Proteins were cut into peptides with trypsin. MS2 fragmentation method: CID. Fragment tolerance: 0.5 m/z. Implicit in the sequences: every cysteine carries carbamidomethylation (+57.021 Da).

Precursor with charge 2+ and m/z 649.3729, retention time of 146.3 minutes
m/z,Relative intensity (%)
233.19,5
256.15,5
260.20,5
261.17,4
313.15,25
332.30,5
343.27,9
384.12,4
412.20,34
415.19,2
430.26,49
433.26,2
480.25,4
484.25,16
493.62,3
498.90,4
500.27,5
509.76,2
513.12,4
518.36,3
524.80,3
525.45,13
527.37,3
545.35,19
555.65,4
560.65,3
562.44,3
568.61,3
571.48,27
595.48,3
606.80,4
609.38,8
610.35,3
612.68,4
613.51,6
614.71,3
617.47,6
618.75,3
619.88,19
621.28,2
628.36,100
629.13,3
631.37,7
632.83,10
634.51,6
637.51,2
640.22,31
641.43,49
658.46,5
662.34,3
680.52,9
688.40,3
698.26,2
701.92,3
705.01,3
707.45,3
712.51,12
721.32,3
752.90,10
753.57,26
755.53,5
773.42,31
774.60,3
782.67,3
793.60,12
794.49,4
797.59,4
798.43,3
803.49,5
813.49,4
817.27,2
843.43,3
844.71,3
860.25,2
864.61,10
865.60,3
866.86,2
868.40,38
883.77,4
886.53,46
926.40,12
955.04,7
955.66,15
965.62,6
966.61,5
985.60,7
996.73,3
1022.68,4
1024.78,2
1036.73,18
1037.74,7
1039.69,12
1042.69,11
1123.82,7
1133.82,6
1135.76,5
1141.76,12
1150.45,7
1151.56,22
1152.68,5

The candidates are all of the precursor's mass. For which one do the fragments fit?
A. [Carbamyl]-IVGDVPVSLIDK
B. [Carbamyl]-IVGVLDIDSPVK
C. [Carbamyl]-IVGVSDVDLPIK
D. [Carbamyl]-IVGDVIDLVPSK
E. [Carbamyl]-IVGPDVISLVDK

B fits best.

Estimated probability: 90%
Peaks accounted for: 343.27 y3, 430.26 y4, 545.35 y5, 658.46 y6, 773.42 y7, 886.53 y8, 985.60 y9, 1042.69 y10, 1141.76 y11, 571.48 y11++, 256.15 b2, 313.15 b3, 412.20 b4, 525.45 b5, 753.57 b7, 868.40 b8, 955.66 b9, 1151.56 b11, 774.60 y7 iso1, 1152.68 b11 iso1